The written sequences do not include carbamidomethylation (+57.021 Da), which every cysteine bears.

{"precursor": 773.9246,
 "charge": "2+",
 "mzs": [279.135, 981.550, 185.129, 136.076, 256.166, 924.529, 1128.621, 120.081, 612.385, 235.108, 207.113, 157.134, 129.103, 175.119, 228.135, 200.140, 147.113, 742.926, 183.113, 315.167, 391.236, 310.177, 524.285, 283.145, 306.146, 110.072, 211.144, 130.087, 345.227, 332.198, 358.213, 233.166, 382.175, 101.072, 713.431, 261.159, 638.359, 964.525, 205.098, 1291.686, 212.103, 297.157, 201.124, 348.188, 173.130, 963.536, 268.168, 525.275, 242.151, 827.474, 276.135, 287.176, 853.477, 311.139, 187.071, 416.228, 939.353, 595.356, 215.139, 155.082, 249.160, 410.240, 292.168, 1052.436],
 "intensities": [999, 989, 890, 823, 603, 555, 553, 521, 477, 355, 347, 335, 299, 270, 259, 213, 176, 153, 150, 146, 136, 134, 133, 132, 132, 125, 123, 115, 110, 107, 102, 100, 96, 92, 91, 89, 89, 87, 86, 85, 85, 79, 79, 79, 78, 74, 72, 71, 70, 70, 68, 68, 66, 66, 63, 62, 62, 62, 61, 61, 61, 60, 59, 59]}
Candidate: LAAYFGPNTPGIGIR
Chance of being right: 0.99
Modified residues: none | Chemical formula: C72H111N19O19 | Mass error: +2.8 ppm | Share of listed intensity explained: 64% | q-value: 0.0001 | Protein match: ditrans,polycis-polyprenyl diphosphate synthase [(2E,6E)-farnesyldiphosphate specific] (NCU09312, Q1K901) | Residues: 185-199 | Neutral mass: 1545.835 Da | Residues whose order the peaks leave open: L1-A2, P10-I12, G13-I14
Fragment ions: 981.550 y10; 185.129 b2; 136.076 imm Y; 256.166 b3; 924.529 y9; 1128.621 y11; 120.081 imm F; 612.385 y6; 235.108 internal-AY; 207.113 internal-AY-CO; 157.134 a2; 175.119 y1; 228.135 internal-GIG; 283.145 internal-YF-CO; 306.146 internal-AAY; 345.227 y3; 382.175 internal-AYF; 713.431 y7; 964.525 y10-NH3; 205.098 internal-FG; 1291.686 y12; 212.103 internal-PN; 963.536 y10-H2O; 268.168 internal-PGI; 827.474 y8; 311.139 internal-YF; 595.356 y6-NH3; 155.082 internal-GP

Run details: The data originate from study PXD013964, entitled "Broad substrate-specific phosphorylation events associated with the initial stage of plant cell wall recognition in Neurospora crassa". Species: Neurospora crassa. Sample details: strain: FGSC 2489; genotype: wild type; medium: Vogel's salts, pre-grown on 2% sucrose; treatment: D-xylose; dose: 2 mM; time: 2 minute. Proteolytic enzyme: trypsin. Source instrument: Q Exactive.